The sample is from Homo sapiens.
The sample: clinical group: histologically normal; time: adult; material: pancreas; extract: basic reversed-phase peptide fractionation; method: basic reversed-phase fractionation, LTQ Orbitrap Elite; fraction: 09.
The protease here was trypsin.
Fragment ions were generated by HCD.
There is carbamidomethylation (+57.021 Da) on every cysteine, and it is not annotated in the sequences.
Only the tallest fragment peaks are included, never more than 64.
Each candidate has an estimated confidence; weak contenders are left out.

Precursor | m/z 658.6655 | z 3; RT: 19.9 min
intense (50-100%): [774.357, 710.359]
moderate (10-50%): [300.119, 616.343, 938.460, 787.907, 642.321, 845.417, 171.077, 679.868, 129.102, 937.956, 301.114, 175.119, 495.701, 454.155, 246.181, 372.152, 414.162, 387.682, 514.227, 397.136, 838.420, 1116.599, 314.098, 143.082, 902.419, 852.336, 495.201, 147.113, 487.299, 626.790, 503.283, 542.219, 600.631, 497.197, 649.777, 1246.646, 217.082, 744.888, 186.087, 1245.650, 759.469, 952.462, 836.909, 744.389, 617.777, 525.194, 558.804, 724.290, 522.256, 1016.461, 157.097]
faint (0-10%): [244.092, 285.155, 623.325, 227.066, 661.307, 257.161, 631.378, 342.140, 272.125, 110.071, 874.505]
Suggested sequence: VGQDSELENQDKKQEVK
Conf.: very high, 99%
Lower-ranked matches: none
Formula: C81H136N24O33 | Calculated mass: 1972.9702 Da | Error: +2.3 ppm | Explained intensity: 36% | Bonds covered: 14 of 16 | Species: Homo sapiens | Neutral mass: 1972.975 Da
Fragment annotation: a(2) = 129.102 | y(1) = 147.113 | b(2) = 157.097 | y(2) = 246.181 | a(3) = 257.161 | b(3) = 285.155 | internal-GQD = 301.114 | internal-ENQ = 372.152 | y(4) = 503.283 | y(9)^2 = 558.804 | y(10)^2 = 623.325 | y(5) = 631.378 | y(11)^2 = 679.868 | y(12)^2 = 744.389 | y(12)^2 iso1 = 744.888 | y(6) = 759.469 | y(13)^2 = 787.907 | y(14)-17^2 = 836.909 | y(14)^2 = 845.417 | y(7) = 874.505 | y(16)^2 = 937.956 | y(16)^2 iso1 = 938.460 | y(9) = 1116.599 | y(10) = 1245.650 | y(10) iso1 = 1246.646